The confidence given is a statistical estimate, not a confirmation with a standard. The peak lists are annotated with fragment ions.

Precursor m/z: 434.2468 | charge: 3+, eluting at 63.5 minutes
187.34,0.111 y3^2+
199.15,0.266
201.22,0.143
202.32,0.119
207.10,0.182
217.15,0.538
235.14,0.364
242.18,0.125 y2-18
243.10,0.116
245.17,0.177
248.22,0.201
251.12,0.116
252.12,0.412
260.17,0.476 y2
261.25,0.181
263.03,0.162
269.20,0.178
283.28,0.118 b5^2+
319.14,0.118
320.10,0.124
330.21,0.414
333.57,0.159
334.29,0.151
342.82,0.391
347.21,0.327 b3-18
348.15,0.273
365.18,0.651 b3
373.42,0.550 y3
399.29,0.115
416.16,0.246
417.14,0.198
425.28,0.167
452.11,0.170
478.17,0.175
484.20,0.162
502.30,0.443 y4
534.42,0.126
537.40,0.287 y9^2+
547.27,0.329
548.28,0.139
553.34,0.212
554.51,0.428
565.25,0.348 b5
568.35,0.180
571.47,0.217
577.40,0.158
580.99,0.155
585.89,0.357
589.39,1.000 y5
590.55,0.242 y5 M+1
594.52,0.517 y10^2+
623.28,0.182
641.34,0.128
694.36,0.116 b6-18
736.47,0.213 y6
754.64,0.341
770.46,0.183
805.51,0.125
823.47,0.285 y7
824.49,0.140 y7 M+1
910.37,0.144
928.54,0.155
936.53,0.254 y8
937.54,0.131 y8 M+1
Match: LNHLSFSELLK
Est. probability: 99%
Calculated mass: 1299.7187 Da
Error: -0.1 ppm
Backbone bonds with an ion: 9 of 10
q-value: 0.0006
Source protein: Trafficking protein particle complex 8 (Trappc8, A0A286YCX6)
Precursor neutral mass: 1299.719 Da

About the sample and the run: The sample was obtained from Mus musculus. Experimental condition: material: oncogene-expressing (E1A, HRas G12V) mouse embryonic fibroblasts; genotype: Rnf144b knockdown (shRNA); medium: DMEM with 10% FBS. Cleaved with trypsin. Fragmentation: HCD; instrument: Orbitrap Eclipse. Fragment masses are of low resolution, good to about 0.5 m/z.